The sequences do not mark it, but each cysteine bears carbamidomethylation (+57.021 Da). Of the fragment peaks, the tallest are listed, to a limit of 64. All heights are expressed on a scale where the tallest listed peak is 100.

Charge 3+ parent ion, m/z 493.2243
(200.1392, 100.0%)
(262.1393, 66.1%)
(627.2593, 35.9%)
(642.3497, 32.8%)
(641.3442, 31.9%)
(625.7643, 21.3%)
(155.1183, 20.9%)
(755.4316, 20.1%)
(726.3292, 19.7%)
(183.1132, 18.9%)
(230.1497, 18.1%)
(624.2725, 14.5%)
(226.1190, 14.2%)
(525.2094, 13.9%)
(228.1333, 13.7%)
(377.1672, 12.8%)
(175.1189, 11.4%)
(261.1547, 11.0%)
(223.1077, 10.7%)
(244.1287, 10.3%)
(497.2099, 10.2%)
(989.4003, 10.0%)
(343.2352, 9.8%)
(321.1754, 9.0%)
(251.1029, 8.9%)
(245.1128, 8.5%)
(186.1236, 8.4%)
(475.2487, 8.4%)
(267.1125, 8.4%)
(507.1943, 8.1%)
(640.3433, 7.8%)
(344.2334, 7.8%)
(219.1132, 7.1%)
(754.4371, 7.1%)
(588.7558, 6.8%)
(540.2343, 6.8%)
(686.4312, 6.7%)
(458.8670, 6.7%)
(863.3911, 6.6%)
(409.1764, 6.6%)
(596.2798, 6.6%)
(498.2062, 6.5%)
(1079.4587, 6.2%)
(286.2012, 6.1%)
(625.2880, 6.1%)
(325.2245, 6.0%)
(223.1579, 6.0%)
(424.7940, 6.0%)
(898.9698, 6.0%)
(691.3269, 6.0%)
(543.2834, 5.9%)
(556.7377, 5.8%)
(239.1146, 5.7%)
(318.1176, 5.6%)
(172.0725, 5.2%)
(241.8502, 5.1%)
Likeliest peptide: NIGNDTHVSYDDK 99%
PTMs: none; Chemical formula: C61H92N18O25; Calculated mass: 1476.6481 Da
Annotation: a2 at 200.1392, y2 at 262.1393, y5 at 627.2593, y11++ at 625.7643, y6 at 726.3292, b2 at 228.1333, y3 at 377.1672, SY-CO internal at 223.1077, y2-H2O at 244.1287, SY internal at 251.1029, y2-NH3 at 245.1128, y4 at 540.2343, y7 at 863.3911, y9 at 1079.4587, TH internal at 239.1146, GN internal at 172.0725

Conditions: Conditions of this sample: organism: Plasmodium falciparum. The digestion used trypsin. Fragmentation method: HCD.